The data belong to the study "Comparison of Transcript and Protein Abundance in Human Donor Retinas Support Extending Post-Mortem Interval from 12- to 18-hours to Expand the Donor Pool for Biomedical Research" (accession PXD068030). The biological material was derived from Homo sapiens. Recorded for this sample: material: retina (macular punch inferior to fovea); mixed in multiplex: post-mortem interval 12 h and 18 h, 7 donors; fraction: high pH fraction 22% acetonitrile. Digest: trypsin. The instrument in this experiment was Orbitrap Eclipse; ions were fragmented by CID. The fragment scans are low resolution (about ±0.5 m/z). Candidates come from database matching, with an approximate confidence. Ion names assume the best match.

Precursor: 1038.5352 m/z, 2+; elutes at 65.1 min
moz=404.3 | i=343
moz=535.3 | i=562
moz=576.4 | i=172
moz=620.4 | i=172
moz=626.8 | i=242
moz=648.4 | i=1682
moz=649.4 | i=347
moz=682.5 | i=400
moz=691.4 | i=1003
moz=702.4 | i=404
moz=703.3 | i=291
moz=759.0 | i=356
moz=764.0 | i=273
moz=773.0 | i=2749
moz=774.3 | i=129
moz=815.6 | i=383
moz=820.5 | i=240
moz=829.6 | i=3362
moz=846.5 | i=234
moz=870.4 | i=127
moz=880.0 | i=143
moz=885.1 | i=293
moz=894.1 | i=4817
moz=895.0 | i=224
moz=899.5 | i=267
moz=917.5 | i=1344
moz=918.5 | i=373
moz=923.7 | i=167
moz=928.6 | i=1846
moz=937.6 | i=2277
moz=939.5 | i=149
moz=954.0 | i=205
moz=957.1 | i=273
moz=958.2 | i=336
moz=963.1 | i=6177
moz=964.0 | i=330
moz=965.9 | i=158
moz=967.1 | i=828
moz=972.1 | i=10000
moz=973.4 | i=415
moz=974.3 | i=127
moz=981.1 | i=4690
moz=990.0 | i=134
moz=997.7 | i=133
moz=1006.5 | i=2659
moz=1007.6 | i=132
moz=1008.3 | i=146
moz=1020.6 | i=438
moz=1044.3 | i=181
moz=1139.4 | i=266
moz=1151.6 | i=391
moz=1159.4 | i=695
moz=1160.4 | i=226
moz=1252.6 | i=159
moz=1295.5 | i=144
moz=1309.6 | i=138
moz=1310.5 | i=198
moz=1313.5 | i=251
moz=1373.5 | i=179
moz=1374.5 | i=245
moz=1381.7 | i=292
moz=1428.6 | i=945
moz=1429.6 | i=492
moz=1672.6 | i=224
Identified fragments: b(1) (404.3); b(2) (535.3); a(3) (620.4); b(9)^2 (626.8); b(3) (648.4); b(3) M+1 (649.4); b(10)^2 (691.4); b(11)^2 (773.0); b(12)^2 (829.6); b(5) (846.5); b(13)^2 (894.1); b(6)-H2O (899.5); b(6) (917.5); b(6) M+1 (918.5); b(14)-H2O^2 (928.6); b(14)^2 (937.6); b(15)-H2O^2 (972.1); b(15)^2 (981.1); b(8) (1151.6); y(10) (1159.4); y(10) M+1 (1160.4); y(12)-H2O (1313.5); b(10) (1381.7); y(13) (1428.6); y(13) M+1 (1429.6); y(15) (1672.6)
Putative peptide: (tmtpro)-VMIPTAPHTEYIESSP
Match probability: 99%
Mods: a TMTpro tag on the N-terminus; Molecular formula: C87[13C]7H147N19[15N]2O29S; Calculated mass: 2075.0570 Da; Error: -0.5 ppm; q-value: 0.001; Protein match: Microtubule-associated protein 6 (MAP6, Q96JE9)